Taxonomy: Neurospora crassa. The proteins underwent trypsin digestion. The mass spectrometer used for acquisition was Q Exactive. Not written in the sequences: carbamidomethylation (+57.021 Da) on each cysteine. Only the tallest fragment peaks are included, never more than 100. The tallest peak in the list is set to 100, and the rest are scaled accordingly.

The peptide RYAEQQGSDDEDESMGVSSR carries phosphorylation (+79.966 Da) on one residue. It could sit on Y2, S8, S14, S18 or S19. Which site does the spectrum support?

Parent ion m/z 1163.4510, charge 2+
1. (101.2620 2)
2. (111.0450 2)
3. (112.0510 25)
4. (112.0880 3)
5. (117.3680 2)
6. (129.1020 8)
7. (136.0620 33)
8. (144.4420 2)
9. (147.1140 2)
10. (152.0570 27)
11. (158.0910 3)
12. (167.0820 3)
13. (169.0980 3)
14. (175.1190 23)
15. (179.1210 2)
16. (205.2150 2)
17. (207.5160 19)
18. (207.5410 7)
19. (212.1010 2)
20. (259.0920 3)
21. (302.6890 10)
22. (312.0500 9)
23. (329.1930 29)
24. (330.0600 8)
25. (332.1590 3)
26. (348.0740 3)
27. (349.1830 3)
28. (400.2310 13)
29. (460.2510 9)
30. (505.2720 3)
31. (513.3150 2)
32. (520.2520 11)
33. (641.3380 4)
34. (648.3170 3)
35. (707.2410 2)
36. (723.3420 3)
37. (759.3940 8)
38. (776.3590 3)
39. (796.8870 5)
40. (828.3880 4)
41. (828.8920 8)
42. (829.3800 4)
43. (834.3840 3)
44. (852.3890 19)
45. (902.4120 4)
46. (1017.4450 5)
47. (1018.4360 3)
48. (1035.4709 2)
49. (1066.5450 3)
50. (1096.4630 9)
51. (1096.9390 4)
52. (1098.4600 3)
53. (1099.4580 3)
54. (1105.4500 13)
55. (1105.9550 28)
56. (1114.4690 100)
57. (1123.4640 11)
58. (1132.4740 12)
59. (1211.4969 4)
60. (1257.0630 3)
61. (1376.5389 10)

S8, not Y2, is consistent with b4 at 520.2520, b5 at 648.3170 and b6 at 776.3590. The evidence from y8 at 852.3890, y10 at 1096.4630 and y11 at 1211.4969 fits S8 and not S14. For y8 at 852.3890, y10 at 1096.4630 and y11 at 1211.4969, S8 gives a match and placement on S18 gives none. The modification is located at S8, i.e. RYAEQQGS[Phospho]DDEDESMGVSSR.

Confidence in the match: 0.99
Identified fragments:
  175.1190 y1
  349.1830 y3
  505.2720 y5
  723.3420 y7
  852.3890 y8
  1096.4630 y10
  1211.4969 y11
  520.2520 b4
  648.3170 b5
  776.3590 b6
  158.0910 y1-NH3
  332.1590 y3-NH3
  834.3840 y8-H2O
  902.4120 b8-H3PO4
  1017.4450 b9-H3PO4
  1132.4740 b10-H3PO4
  1376.5389 b12-H3PO4
  1114.4690 precursor-H3PO4++
  112.0880 imm. R-NH3